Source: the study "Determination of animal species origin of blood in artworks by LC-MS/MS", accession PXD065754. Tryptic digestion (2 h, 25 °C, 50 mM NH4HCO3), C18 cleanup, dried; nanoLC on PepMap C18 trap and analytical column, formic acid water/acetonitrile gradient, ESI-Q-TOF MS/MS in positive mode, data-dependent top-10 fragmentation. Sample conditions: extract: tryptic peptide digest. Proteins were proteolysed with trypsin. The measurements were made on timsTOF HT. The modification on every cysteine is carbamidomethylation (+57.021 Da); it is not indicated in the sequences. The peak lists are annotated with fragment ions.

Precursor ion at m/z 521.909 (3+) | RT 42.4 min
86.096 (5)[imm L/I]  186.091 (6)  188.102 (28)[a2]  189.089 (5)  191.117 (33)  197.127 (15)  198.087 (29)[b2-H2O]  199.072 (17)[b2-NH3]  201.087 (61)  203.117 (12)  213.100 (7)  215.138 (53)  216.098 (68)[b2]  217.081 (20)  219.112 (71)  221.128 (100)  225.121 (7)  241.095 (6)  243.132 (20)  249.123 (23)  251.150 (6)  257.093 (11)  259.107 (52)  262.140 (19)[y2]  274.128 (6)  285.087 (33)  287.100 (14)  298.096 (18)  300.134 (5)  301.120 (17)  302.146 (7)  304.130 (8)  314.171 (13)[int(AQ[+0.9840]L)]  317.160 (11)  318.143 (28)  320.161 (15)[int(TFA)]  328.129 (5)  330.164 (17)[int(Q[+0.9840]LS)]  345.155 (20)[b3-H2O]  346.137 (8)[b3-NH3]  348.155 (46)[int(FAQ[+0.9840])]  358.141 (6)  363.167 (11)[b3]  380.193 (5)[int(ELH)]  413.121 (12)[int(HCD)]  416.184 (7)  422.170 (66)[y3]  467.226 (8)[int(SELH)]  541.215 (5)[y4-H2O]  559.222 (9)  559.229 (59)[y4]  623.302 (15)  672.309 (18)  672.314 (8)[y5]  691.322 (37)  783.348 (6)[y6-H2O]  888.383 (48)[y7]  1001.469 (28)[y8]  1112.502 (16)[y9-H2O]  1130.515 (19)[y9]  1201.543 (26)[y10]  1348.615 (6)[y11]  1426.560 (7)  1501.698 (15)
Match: NTFAQ[+0.9840]LSELHCDK
Confidence in the match: 99%
Modified residues: deamidation on Q5
Monoisotopic mass: 1562.7035 Da
Backbone bonds with an ion: 9 of 12
Precursor neutral mass: 1562.705 Da
Residues whose order the peaks leave open: N1-T2, S7-E8, D12-K13